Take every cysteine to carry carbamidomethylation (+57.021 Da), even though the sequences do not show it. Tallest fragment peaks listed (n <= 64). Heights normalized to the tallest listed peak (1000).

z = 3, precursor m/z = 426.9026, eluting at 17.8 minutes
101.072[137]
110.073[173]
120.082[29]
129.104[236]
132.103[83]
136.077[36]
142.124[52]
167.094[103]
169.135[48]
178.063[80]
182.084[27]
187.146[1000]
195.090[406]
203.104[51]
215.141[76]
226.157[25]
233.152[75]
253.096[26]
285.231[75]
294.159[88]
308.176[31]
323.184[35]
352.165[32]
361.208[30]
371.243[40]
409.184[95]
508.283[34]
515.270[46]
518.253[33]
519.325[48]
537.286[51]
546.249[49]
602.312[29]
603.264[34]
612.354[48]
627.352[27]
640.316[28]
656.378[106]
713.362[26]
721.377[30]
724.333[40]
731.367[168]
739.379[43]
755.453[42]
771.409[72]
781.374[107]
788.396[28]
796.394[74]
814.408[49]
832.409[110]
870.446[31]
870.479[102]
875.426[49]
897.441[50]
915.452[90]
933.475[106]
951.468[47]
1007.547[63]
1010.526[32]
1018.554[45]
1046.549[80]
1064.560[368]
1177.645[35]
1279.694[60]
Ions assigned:
110.073	immonium H
132.103	y1
167.094	internal GH-CO
187.146	a2
195.090	internal GH
203.104	internal TT
215.141	b2
233.152	y2
253.096	internal DH
294.159	internal GHV
308.176	internal IGH
323.184	internal HGK
352.165	internal HVD
409.184	internal GHVD
515.270	b10-NH3 2+
519.325	y5
656.378	y6
771.409	y7
870.479	y8
1007.547	y9
1018.554	a10
1046.549	b10
1064.560	y10
1177.645	y11
Best match: TIGHVDHGKTTL (0.99)
Modified residues: none | Elemental formula: C55H91N17O18 | Calculated mass: 1277.6728 Da | Error: +10.3 ppm | Explained intensity: 58% | Bonds covered: 9 of 11 | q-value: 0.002 | Measured neutral mass: 1277.686 Da | Cleavage: one end was not made by the enzyme | Order not fixed by the main ion series: G8-T10

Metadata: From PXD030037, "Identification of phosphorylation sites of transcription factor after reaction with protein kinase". Organism of origin: Malus domestica. Recorded for this sample: extract: in-gel chymotrypsin digest. Cleavage enzyme: chymotrypsin. The experiment used Q Exactive as its mass spectrometer.